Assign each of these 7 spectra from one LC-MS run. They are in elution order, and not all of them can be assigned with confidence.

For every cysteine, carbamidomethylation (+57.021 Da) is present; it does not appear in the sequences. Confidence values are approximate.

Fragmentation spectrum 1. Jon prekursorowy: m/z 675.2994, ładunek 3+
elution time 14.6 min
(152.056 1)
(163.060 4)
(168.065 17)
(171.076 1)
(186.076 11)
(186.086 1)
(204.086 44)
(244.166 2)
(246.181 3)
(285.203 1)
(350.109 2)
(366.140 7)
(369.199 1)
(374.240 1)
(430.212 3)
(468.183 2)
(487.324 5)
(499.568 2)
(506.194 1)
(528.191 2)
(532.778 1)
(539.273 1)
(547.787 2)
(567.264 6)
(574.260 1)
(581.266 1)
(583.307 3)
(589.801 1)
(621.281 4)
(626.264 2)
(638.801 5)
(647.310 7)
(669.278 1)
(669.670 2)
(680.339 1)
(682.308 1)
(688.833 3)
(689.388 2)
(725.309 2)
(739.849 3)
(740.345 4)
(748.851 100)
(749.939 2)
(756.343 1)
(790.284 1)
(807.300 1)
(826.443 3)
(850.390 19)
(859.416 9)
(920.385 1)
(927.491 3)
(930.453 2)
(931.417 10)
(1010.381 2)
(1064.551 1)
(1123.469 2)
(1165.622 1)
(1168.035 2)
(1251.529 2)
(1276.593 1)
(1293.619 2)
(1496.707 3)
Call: DN[Glycan:HexNAc2Hex2]HTHSDIQVK [90%]
Modified residues: an N-glycan of composition HexNAc2Hex2 on N2; Theoretical neutral mass: 2022.8753 Da; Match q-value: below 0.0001
Peak annotations: 168.065 [HexNAc-2H2O oxonium], 186.076 [HexNAc-H2O oxonium], 204.086 [HexNAc oxonium], 244.166 [y4²⁺], 246.181 [y2], 350.109 [b3-NH3], 366.140 [HexHexNAc oxonium], 374.240 [y3], 468.183 [b4], 487.324 [y4], 499.568 [Y1³⁺], 528.191 [Hex2HexNAc oxonium], 532.778 [y9²⁺], 567.264 [Y2³⁺], 574.260 [b10²⁺], 589.801 [y10²⁺], 621.281 [Y3³⁺], 647.310 [Y0²⁺], 689.388 [y6], 748.851 [Y1²⁺], 807.300 [b7], 826.443 [y7], 850.390 [Y2²⁺], 920.385 [b8], 927.491 [y8], 931.417 [Y3²⁺], 1064.551 [y9], 1293.619 [Y0], 1496.707 [Y1]

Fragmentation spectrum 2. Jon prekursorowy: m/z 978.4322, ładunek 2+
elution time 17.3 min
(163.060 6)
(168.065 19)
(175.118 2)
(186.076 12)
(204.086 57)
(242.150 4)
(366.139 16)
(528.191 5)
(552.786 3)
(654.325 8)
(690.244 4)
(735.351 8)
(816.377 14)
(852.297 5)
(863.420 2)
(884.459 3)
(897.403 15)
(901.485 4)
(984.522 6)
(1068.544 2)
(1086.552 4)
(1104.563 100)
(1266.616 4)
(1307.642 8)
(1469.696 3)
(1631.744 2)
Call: LQLSNGN[Glycan:HexNAc2Hex4]R [90%]
Modified residues: an N-glycan of composition HexNAc2Hex4 on N7; Theoretical neutral mass: 1954.8478 Da; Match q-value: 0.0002
Peak annotations: 168.065 [HexNAc-2H2O oxonium], 175.118 [y1], 186.076 [HexNAc-H2O oxonium], 204.086 [HexNAc oxonium], 242.150 [b2], 366.139 [HexHexNAc oxonium], 528.191 [Hex2HexNAc oxonium], 552.786 [Y1²⁺], 654.325 [Y2²⁺], 735.351 [Y3²⁺], 816.377 [Y4²⁺], 897.403 [Y5²⁺], 901.485 [Y0], 1104.563 [Y1], 1307.642 [Y2], 1469.696 [Y3], 1631.744 [Y4]

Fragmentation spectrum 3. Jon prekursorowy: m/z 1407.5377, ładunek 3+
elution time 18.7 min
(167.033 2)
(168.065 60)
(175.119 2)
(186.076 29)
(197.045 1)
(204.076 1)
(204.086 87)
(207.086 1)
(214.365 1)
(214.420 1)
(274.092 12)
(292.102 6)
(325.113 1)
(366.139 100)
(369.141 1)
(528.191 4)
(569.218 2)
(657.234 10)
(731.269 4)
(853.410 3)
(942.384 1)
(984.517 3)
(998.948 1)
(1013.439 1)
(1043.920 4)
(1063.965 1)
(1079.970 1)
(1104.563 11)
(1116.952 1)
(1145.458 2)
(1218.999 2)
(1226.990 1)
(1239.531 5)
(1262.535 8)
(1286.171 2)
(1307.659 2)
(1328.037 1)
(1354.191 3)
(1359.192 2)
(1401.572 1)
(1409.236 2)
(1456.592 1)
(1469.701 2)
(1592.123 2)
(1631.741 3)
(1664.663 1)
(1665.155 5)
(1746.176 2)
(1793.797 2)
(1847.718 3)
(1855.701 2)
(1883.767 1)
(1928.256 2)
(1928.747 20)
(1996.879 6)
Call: GPNCSEPECPGNCHLR with an N-glycan of about 2337 Da, composition not settled [90%]
Peak annotations: 168.065 [HexNAc-2H2O oxonium], 175.119 [y1], 186.076 [HexNAc-H2O oxonium], 204.086 [HexNAc oxonium], 366.139 [HexHexNAc oxonium], 528.191 [Hex2HexNAc oxonium], 853.410 [y7], 942.384 [Y0²⁺], 1013.439 [y8], 1043.920 [Y1²⁺], 1116.952 [Y1+Fuc²⁺], 1145.458 [Y2²⁺], 1239.531 [y10], 1883.767 [Y0]

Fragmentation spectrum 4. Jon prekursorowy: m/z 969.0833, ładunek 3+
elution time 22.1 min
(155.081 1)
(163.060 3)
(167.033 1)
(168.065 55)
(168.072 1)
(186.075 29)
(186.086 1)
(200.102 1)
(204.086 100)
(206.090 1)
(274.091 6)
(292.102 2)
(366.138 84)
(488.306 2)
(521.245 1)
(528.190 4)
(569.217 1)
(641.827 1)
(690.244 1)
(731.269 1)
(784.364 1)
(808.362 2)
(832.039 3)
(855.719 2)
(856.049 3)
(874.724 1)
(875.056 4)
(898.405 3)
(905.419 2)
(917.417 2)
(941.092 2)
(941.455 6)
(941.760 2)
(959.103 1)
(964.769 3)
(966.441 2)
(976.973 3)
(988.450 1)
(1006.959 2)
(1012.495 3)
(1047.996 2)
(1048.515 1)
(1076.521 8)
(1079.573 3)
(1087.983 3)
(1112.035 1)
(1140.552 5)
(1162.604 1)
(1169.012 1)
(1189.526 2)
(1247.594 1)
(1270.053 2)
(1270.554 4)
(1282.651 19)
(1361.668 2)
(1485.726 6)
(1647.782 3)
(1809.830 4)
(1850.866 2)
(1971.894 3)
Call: no reliable match

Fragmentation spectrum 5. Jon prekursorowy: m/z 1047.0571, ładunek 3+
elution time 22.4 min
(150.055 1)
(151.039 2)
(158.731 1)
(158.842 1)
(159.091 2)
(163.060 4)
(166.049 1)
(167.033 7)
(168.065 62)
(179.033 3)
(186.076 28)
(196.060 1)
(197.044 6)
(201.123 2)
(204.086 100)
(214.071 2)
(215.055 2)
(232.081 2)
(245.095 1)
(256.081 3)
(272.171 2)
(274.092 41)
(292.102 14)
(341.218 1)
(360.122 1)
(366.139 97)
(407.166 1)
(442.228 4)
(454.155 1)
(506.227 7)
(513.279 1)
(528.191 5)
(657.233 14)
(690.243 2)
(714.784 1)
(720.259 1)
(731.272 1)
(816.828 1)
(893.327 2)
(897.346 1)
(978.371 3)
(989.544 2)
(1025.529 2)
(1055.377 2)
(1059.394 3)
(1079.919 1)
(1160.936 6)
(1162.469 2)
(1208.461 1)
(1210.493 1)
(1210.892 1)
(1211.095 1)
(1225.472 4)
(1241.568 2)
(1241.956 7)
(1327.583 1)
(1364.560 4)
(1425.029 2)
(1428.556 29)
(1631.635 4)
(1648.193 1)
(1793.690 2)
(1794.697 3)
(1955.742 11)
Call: none found

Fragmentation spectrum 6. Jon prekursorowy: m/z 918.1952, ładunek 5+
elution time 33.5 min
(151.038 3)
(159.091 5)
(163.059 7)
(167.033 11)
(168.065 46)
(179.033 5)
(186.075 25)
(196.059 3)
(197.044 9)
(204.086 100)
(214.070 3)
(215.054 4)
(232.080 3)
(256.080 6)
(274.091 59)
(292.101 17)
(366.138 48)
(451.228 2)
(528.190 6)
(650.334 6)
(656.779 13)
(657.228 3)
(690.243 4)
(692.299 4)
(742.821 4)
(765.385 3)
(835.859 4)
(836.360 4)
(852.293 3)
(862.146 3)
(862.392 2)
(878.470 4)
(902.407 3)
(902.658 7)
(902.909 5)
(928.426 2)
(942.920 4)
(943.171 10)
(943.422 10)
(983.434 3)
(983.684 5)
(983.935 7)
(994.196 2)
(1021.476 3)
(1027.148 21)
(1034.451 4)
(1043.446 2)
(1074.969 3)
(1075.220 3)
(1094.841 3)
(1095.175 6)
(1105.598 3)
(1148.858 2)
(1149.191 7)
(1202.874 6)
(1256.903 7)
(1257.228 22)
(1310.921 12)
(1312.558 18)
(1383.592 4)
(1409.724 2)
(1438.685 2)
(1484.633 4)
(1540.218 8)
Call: AEIHGGSLIN[Glycan:HexNAc3Hex5NeuAc1]LTWTAPGDDYDHGTAHK [90%]
Modified residues: an N-glycan of composition HexNAc3Hex5NeuAc1 on N10; Theoretical neutral mass: 4585.9502 Da; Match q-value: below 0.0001
Peak annotations: 159.091 [immonium W], 168.065 [HexNAc-2H2O oxonium], 186.075 [HexNAc-H2O oxonium], 204.086 [HexNAc oxonium], 274.091 [NeuAc-H2O oxonium], 292.101 [NeuAc oxonium], 366.138 [HexHexNAc oxonium], 451.228 [b4], 528.190 [Hex2HexNAc oxonium], 650.334 [y6], 656.779 [y12²⁺], 657.228 [HexHexNAcNeuAc oxonium], 692.299 [y13²⁺], 742.821 [y14²⁺], 765.385 [b8], 835.859 [y15²⁺], 836.360 [y15²⁺+i], 878.470 [b9], 902.407 [Y4⁴⁺], 902.658 [Y4⁴⁺+i], 902.909 [Y4⁴⁺+2i], 928.426 [y8], 942.920 [y17²⁺], 1027.148 [Y1³⁺], 1043.446 [y9], 1094.841 [Y2³⁺], 1095.175 [Y2³⁺+i], 1105.598 [b11], 1148.858 [Y3³⁺], 1149.191 [Y3³⁺+i], 1202.874 [Y4³⁺], 1256.903 [Y5³⁺], 1257.228 [Y5³⁺+i], 1312.558 [y12], 1383.592 [y13], 1438.685 [Y0²⁺], 1484.633 [y14], 1540.218 [Y1²⁺]

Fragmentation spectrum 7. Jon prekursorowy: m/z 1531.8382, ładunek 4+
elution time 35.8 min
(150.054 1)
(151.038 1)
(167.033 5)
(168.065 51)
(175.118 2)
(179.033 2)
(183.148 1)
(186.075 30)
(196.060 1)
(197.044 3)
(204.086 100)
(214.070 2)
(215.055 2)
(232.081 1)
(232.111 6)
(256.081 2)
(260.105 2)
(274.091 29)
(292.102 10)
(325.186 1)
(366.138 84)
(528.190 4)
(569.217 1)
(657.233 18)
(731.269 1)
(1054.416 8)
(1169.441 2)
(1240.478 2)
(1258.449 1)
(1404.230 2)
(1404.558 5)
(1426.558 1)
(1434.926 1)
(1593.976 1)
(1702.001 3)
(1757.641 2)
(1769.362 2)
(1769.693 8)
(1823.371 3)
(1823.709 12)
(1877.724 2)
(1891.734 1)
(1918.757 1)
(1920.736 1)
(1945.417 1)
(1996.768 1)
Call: no reliable match

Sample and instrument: Tissue samples come in paired C and N pieces from nine donors (G2–G10), possibly cancer and adjacent normal tissue. Plasma and RB samples were processed in triplicate with additional pretreatment variants (SMSC, RPR). Enzyme used for proteolysis: trypsin. Peptide fragmentation: HCD.